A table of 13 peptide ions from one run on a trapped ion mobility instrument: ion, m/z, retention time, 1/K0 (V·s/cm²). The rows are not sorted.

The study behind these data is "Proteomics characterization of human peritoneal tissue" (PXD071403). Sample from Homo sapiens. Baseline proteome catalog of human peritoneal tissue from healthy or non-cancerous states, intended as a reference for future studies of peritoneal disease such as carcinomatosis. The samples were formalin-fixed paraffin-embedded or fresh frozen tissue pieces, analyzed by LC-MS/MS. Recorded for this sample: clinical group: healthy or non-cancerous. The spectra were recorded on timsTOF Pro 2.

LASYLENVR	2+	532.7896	32.2	0.854
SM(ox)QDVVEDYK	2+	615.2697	17.8	0.894
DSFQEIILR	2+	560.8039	68.6	0.897
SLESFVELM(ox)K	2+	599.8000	54.0	0.892
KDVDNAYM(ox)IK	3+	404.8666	11.1	0.720
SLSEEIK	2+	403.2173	13.9	0.761
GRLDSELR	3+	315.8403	10.8	0.677
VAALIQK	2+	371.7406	12.4	0.715
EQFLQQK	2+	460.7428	16.0	0.788
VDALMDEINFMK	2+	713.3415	69.6	0.970
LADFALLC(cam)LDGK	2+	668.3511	69.1	0.941
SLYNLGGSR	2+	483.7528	26.9	0.817
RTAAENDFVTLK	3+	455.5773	25.8	0.769